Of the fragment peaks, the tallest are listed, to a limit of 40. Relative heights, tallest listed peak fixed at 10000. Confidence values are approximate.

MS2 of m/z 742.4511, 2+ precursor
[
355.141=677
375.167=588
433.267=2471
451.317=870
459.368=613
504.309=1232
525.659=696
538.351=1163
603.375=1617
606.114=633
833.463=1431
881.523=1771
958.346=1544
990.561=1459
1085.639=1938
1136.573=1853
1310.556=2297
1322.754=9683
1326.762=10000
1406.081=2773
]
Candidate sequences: {"[+304.2071]-QAVTELSK[+304.2071]": 0.99}
PTMs: a TMTpro tag on the N-terminus and a TMTpro tag on K8
Molecular formula: C53[13C]14H116N12[15N]4O20
Theoretical neutral mass: 1482.8903 Da
Species: Homo sapiens
Order taken from the database: T4-E5
What each peak is:
- y1, 451.317
- y2, 538.351
- y5, 881.523
- b1, 433.267
- b2, 504.309
- b3, 603.375
- b5, 833.463

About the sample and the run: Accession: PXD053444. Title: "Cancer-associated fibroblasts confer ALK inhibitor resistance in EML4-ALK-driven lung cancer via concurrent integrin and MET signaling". Source species: Homo sapiens. Experimental condition: run type: fraction series; extract: whole proteome (no phospho-enrichment); tmt channels: vehicle (DMSO) or ALK inhibitor (AL1), monoculture or coculture with fibroblasts, 4 replicates each; fraction: 15. Proteins were cut into peptides with trypsin. Measurements were performed with Q Exactive as the instrument.